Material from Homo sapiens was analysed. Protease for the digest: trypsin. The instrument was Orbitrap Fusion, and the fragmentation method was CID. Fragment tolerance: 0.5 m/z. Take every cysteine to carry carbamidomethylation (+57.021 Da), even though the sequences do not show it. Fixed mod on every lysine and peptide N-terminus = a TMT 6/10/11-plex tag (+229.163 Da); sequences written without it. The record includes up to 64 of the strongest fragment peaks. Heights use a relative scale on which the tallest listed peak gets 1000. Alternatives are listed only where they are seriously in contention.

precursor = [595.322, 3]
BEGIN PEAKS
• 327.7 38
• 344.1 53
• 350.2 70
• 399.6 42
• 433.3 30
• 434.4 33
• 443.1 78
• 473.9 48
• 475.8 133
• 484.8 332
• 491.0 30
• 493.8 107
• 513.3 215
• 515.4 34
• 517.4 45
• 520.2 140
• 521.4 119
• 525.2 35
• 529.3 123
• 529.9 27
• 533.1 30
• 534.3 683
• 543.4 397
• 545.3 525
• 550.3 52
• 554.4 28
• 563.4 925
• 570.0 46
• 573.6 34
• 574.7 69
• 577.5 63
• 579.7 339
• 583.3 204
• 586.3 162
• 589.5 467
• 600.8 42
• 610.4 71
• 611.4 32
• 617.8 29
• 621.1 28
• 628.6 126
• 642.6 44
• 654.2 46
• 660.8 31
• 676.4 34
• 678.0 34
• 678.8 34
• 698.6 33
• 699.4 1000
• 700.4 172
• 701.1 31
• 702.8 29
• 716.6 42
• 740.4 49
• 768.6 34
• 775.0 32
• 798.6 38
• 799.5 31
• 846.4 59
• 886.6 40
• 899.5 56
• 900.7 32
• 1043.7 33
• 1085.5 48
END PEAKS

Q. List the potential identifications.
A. GTEHSGSTVPSILNR
Estimated probability: 0.99

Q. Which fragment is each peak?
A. 699.4 -> y6; 534.3 -> b9-H2O^2+; 589.5 -> prec-H2O^3+; 543.4 -> b9^2+; 484.8 -> b8-H2O^2+ or y9-H2O^2+; 513.3 -> y10-H2O^2+; 700.4 -> y6 13C; 493.8 -> b8^2+ or y9^2+; 899.5 -> y8; 1085.5 -> b9; 654.2 -> b4; 517.4 -> b3; 515.4 -> y4; 1043.7 -> y10; 900.7 -> y8 13C